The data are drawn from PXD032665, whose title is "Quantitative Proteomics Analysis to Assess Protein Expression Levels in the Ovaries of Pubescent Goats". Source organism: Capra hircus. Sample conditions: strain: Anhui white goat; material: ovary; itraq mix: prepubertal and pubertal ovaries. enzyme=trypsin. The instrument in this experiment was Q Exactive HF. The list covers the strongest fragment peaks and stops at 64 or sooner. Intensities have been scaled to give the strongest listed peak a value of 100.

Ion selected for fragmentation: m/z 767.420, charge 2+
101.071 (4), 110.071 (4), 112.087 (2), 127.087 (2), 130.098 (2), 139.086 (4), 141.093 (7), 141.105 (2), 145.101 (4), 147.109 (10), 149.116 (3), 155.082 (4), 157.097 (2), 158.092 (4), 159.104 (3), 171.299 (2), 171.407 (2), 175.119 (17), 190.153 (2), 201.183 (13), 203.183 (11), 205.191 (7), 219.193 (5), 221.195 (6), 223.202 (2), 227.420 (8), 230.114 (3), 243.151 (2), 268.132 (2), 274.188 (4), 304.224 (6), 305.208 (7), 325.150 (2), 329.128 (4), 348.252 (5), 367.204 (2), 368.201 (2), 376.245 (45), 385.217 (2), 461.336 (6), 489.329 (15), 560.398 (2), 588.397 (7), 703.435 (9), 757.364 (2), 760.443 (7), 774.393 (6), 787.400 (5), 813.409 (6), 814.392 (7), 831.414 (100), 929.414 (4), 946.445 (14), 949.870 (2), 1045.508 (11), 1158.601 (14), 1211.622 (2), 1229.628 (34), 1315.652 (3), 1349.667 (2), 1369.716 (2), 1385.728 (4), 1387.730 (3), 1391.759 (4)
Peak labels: y1 175.119 | y2 274.188 | y6 774.393 | y7 831.414 | y8 946.445 | y9 1045.508 | y10 1158.601 | b1 376.245 | b2 489.329 | b3 588.397 | b4 703.435 | b5 760.443 | y1-17 158.092 | y3-17 385.217 | y6-17 757.364 | y7-18 813.409 | y7-17 814.392 | y8-17 929.414 | a1 348.252 | a2 461.336 | a3 560.398 | GP-28 internal 127.087 | GP internal 155.082 | TQ internal 230.114 | GPC[Propionamide] internal 329.128 | Q immonium 101.071 | R-17 immonium 112.087
Assignment: [iTRAQ8plex]-ALVDGPC[Propionamide]TQVR
ID confidence: 70%
Not ruled out: another sequence or form, 30%